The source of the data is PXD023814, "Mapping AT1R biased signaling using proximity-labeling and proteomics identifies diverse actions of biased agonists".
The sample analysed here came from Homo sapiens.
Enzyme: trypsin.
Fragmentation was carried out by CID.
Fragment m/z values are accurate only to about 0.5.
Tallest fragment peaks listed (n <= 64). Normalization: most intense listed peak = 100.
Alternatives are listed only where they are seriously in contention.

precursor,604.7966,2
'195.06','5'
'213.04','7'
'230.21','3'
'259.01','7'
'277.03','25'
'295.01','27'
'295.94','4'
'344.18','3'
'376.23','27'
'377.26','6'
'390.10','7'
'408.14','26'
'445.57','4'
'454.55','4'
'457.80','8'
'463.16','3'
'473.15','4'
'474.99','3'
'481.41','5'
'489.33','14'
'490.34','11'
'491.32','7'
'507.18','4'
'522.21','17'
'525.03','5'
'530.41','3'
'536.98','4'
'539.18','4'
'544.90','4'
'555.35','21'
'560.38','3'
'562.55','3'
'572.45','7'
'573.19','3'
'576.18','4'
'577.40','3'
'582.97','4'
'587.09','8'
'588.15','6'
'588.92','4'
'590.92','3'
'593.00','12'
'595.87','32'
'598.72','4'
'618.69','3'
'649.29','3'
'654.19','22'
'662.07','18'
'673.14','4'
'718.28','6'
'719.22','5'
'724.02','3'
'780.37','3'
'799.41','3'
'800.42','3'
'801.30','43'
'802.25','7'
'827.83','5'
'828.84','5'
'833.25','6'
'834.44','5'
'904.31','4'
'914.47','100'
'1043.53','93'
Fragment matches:
y2-H2O	277.03
y2	295.01
b1	344.18
y3-H2O	390.10
y3	408.14
a2	463.16
b2-H2O	473.15
y4	555.35
precursor-H2O^2+	595.87
b3	654.19
y5	718.28
b4	801.30
b4 13C	802.25
b5	914.47
b6	1043.53
Candidate: (+229.16)-NFYFLEM(+15.99)
Conf.: very strong, 99%
Modified residues: a TMT 6/10/11-plex tag on the N-terminus and oxidation on M7; Formula: C55[13C]4H82N9[15N]O15S; Precursor mass error: +0.0 ppm; Specificity: one end was not made by the enzyme; Order not shown by the fragments: none